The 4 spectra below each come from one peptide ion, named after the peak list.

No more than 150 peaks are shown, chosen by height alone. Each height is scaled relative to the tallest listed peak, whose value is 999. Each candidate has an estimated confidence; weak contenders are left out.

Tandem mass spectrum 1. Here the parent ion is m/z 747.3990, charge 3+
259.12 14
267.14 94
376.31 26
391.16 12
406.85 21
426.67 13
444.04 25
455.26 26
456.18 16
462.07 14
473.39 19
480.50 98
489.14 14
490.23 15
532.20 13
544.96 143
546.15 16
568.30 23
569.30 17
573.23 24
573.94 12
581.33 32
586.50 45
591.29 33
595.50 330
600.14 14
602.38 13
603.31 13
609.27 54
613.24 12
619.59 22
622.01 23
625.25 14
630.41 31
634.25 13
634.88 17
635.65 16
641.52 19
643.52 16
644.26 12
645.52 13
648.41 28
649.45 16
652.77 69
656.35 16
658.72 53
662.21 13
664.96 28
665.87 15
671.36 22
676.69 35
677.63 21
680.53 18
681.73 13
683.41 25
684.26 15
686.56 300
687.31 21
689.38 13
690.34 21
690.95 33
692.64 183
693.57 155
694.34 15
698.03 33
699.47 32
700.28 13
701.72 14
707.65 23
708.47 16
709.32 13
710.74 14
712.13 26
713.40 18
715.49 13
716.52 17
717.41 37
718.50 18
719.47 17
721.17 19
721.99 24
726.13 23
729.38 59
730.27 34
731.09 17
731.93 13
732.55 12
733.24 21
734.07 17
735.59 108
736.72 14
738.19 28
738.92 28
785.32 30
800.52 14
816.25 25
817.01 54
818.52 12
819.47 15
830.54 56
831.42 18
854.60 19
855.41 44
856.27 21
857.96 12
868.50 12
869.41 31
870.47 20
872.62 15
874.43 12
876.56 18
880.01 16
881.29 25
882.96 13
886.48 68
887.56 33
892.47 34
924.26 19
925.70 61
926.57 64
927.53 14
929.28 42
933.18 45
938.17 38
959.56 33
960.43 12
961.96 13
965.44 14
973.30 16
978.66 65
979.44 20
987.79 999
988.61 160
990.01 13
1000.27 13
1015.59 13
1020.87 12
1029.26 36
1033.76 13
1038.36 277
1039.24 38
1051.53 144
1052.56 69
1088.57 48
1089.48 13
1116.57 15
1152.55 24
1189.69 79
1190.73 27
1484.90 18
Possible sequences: {"[TMT6plex]-SLSLSLEETPVVFENVTF": "90%"}
Peak assignments: 267.14 y2; 480.50 b7(2+); 544.96 b8(2+); 591.29 y5-18; 595.50 b9(2+); 609.27 y5; 630.41 b4; 699.47 b5-18; 700.28 b5-18 isotope; 717.41 b5; 718.50 b5 isotope; 830.54 b6; 831.42 b6 isotope; 855.41 y7; 856.27 y7 isotope; 938.17 b15(2+); 959.56 b7; 960.43 b7 isotope; 987.79 b16(2+); 1038.36 b17(2+); 1051.53 y9; 1052.56 y9 isotope; 1088.57 b8; 1089.48 b8 isotope; 1152.55 y10; 1189.69 b9; 1190.73 b9 isotope

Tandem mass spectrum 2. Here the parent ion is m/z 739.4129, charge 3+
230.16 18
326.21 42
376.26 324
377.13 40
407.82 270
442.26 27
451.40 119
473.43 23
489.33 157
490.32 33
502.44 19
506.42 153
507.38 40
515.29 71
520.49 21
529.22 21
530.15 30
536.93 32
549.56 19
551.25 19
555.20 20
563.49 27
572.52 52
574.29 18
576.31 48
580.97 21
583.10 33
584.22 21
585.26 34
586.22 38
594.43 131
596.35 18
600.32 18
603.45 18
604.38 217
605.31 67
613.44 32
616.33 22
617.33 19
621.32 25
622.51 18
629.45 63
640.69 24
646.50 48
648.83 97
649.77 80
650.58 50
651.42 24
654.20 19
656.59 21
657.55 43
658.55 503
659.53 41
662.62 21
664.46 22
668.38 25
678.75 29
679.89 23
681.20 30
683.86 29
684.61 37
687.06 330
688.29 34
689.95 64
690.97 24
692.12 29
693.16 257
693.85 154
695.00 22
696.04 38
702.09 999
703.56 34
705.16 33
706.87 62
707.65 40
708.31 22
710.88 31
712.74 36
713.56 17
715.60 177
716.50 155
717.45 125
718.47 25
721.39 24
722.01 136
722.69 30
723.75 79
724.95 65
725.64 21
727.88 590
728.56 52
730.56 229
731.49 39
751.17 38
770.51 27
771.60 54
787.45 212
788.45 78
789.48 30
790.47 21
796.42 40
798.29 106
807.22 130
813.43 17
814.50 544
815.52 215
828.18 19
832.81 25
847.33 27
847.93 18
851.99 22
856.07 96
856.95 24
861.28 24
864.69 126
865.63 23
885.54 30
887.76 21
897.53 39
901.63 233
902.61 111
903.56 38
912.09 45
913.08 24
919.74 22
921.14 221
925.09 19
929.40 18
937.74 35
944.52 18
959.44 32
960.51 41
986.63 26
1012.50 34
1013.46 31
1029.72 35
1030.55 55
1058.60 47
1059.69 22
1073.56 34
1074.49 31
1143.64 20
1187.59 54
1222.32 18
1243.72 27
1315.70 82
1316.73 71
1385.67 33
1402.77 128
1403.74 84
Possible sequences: {"[TMT6plex]-LYPIAN[Deamidated]GNNQSPIDIK[TMT6plex]": "99%"}
Peak assignments: 376.26 y1; 377.13 y1 isotope; 407.82 y5(2+); 451.40 y6(2+); 489.33 y2; 490.32 y2 isotope; 594.43 b9(2+); 604.38 y3; 605.31 y3 isotope; 648.83 y10-18(2+); 658.55 b10(2+); 702.09 b11(2+); 715.60 y11(2+); 717.45 y4; 718.47 y4 isotope; 787.45 b5; 788.45 b5 isotope; 807.22 b13(2+) or y13(2+); 814.50 y5; 815.52 y5 isotope; 856.07 y14(2+); 864.69 b14(2+); 901.63 y6; 902.61 y6 isotope; 921.14 b15(2+); 959.44 b7; 1073.56 b8; 1143.64 y8; 1187.59 b9; 1315.70 b10; 1316.73 b10 isotope; 1402.77 b11; 1403.74 b11 isotope

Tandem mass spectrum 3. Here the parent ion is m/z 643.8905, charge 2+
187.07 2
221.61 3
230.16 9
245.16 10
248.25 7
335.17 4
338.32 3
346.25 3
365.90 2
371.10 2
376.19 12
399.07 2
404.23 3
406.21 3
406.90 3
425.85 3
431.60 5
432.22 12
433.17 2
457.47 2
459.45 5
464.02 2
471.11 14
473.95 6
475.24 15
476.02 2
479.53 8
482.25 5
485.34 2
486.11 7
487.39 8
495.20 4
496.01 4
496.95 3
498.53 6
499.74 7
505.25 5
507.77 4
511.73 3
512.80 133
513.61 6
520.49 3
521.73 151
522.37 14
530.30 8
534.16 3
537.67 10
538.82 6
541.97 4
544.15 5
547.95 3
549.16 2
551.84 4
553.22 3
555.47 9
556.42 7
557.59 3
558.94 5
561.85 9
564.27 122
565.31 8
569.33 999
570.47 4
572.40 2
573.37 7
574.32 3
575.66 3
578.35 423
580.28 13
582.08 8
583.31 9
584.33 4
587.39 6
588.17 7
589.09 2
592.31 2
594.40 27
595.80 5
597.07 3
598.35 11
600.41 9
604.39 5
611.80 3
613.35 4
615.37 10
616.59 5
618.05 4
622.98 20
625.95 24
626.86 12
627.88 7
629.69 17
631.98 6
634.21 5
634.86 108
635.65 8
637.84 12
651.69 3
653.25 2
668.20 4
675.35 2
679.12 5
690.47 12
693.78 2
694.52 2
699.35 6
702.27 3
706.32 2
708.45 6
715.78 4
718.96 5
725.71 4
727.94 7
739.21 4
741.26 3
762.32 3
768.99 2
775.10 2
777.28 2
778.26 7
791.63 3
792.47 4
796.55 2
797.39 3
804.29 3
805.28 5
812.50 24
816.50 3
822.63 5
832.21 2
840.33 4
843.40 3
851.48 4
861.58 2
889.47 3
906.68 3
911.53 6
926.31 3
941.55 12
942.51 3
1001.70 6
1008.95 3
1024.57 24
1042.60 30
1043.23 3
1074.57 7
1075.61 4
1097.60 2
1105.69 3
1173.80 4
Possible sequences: {"[TMT6plex]-LQEVIETLL": "85%", "anything else": "15%"}
Peak assignments: 634.86 parent-18(2+); 812.50 b5; 1024.57 b7-18; 1042.60 b7

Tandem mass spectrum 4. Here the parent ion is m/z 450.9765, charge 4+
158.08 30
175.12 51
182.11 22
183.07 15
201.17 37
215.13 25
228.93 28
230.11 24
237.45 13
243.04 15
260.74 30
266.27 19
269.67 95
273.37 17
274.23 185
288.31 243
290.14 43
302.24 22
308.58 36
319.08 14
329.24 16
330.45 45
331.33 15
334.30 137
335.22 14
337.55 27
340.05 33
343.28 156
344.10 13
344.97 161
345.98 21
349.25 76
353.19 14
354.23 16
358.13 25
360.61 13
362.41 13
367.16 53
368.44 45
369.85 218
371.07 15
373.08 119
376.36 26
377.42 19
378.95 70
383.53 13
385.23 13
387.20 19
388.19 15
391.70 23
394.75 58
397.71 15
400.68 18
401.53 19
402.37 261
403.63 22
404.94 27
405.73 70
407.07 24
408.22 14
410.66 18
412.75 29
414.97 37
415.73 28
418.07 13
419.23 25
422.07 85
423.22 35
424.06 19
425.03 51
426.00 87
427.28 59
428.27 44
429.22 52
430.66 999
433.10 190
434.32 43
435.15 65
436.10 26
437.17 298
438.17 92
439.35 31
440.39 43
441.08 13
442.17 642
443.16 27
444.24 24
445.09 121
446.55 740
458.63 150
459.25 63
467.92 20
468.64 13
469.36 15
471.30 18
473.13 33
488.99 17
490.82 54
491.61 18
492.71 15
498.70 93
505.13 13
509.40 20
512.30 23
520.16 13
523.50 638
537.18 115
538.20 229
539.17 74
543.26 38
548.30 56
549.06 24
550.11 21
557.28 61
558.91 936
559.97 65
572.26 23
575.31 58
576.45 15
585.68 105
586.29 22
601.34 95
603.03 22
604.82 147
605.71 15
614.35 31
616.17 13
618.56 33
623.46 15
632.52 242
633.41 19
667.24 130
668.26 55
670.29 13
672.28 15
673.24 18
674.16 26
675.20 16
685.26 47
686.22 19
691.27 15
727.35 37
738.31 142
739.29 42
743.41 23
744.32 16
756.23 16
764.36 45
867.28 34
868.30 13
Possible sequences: {"[TMT6plex]-HAHLDIEAFTM[Oxidation]DR": "99%"}
Peak assignments: 175.12 y1; 269.67 y4(2+); 288.31 b3(2+); 290.14 y2; 344.97 b4(2+); 367.16 b1; 369.85 y6-18(2+); 373.08 b8(3+); 402.37 b5(2+); 422.07 b9(3+); 437.17 y3; 446.55 parent-18(4+); 458.63 b6(2+); 523.50 b7(2+); 538.20 y4; 539.17 y4 isotope; 558.91 b8(2+); 575.31 b3; 576.45 b3 isotope; 604.82 y10-18(2+); 632.52 b9(2+); 667.24 y5-18; 685.26 y5; 686.22 y5 isotope

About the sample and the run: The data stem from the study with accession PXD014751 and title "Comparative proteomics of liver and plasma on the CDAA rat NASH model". organism=Rattus norvegicus. The sample: strain: Han Wistar (RjHan:WI); time: 12 weeks on diet; diet: CDAA and CSAA animals mixed in one TMT plex. Cleavage enzyme: trypsin. The fragmentation method was CID, and the measurements were made on Orbitrap Fusion Lumos. MS2 resolution: low (0.5 m/z tolerance).